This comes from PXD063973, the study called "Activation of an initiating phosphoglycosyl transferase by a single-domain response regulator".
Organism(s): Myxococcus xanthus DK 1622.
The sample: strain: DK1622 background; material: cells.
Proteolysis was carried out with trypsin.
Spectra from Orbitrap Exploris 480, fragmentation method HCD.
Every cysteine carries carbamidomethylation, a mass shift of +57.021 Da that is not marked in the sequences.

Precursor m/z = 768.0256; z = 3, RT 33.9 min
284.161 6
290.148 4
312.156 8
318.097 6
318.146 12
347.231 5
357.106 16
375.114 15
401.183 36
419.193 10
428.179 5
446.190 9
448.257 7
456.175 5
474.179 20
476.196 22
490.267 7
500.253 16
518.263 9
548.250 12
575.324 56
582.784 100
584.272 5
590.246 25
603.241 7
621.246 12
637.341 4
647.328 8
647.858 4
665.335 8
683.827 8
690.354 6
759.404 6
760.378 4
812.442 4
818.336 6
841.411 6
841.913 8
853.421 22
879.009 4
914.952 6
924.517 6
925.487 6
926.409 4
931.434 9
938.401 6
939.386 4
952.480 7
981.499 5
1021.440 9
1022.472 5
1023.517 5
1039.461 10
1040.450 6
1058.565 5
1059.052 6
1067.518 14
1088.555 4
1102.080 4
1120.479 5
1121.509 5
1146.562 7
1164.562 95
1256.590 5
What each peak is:
- 312.156: internal VPN[+0.9840]
- 318.097: b(3)
- 318.146: internal PGY
- 347.231: y(3)
- 357.106: b(4)-H2O
- 375.114: b(4)
- 419.193: internal PGYT
- 446.190: a(5)
- 456.175: b(5)-H2O
- 474.179: b(5)
- 518.263: internal PGYTV
- 575.324: y(5)
- 582.784: y(10)²⁺
- 590.246: internal PN[+0.9840]VYD
- 603.241: b(6)-H2O
- 621.246: b(6)
- 690.354: y(6)
- 841.411: y(15)²⁺
- 841.913: y(15)²⁺ iso1
- 853.421: y(7)
- 914.952: y(16)²⁺
- 938.401: b(9)
- 952.480: y(8)
- 1021.440: b(10)-H2O
- 1067.518: y(9)
- 1120.479: b(11)-H2O
- 1146.562: y(10)-H2O
- 1164.562: y(10)
Call: DDSGVFPGYTVPN[+0.9840]VYDPMISK, very strong, 99%
Precursor mass error: +1.7 ppm; Share of listed intensity explained: 66%; From protein: Propionyl-CoA carboxylase, alpha subunit (pccA, Q1DDA2); Residues: 369-389; Precursor neutral mass: 2301.055 Da; Residues whose order the peaks leave open: D1-S3, P7-Y9, T10-V11, P17-M18, I19-K21